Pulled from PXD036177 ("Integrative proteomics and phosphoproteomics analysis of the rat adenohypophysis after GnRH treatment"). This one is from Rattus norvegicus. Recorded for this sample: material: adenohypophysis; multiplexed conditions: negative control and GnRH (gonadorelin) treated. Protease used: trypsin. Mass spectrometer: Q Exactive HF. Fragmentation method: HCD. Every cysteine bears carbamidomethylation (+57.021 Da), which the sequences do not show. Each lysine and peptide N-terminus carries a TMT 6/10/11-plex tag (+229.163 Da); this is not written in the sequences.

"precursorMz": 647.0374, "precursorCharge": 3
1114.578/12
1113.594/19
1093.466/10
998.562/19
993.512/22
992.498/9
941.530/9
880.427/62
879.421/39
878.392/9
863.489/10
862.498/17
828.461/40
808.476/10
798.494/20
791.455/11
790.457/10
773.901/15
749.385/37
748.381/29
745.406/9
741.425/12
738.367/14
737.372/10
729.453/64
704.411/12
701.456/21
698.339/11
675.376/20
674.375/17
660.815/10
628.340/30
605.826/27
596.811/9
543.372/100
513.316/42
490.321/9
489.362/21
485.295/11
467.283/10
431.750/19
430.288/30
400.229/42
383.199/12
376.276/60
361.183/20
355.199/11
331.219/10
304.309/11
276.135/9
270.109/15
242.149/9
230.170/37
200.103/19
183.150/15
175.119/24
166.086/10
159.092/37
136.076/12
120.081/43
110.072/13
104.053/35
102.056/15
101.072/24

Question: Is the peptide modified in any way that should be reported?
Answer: Yes. Mods: deamidation on N6.

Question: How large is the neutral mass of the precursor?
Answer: M = (m/z − 1.00728) × 3 = 1938.090 Da.

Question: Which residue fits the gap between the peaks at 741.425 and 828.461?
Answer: With a residue mass of 87.032, serine (S) matches the gap of 87.036.

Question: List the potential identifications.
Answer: TVLWPN(deam)GLSLDIPAGR 98%

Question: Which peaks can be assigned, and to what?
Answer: b3 (543.372), b4 (729.453), y4 (400.229), y5 (513.316), y8 (828.461), whole tag (230.170), W immonium (159.092), b2 (430.288), y6 (628.340), y12^2+ (605.826), y1 (175.119), a4 (701.456), y11 (1113.594), b7 (998.562), int(PN(deam)G) (270.109), y7 (741.425), b1 (331.219), b6 (941.530)